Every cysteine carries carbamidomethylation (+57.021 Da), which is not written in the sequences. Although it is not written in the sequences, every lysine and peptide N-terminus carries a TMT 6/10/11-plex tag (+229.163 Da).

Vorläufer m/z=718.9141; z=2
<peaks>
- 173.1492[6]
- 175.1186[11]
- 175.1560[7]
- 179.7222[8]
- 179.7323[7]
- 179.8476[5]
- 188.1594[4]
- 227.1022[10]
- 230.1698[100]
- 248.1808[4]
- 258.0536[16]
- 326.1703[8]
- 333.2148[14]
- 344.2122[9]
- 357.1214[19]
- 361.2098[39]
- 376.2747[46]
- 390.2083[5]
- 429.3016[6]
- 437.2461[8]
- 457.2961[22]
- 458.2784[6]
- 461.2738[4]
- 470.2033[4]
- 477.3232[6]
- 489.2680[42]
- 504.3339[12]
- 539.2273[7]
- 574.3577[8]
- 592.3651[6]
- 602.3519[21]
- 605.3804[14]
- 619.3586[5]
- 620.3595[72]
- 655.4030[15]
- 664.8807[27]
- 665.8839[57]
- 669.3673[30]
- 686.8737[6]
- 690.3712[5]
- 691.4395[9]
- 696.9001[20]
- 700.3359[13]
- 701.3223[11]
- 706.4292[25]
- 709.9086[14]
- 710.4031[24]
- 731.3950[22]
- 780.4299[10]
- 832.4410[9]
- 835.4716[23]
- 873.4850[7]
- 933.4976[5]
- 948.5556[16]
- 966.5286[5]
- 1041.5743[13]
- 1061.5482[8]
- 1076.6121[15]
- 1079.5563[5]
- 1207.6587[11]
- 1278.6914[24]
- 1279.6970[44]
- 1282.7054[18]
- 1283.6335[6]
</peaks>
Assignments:
376.2747 y1+ +K
504.3339 y2+ +Q
605.3804 y3+ +T
706.4292 y4+ +T
835.4716 y5+ +E
948.5556 y6+ +I
1076.6121 y7+ +Q
361.2098 b1+ +M
489.2680 b2+ +Q
602.3519 b3+ +I
731.3950 b4+ +E
832.4410 b5+ +T
933.4976 b6+ +T
1061.5482 b7+ +Q
333.2148 a1+
461.2738 a2+
574.3577 a3+
709.9086 prec-H2O++
710.4031 prec-NH3++
230.1698 whole tag
Peptide candidates:
1. MQIETTQK (confident, 99%)
PTMs: only the fixed ones
Error: +1.8 ppm
Intensity explained: 44%
Cleavages seen: 7 of 7
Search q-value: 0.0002
Measured neutral mass: 1435.814 Da

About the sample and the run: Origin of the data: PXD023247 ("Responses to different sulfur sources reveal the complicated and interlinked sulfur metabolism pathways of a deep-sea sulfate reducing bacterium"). Source organism: Oceanidesulfovibrio marinus. Protease used: trypsin. MS instrument: Q Exactive Plus | fragmentation: HCD.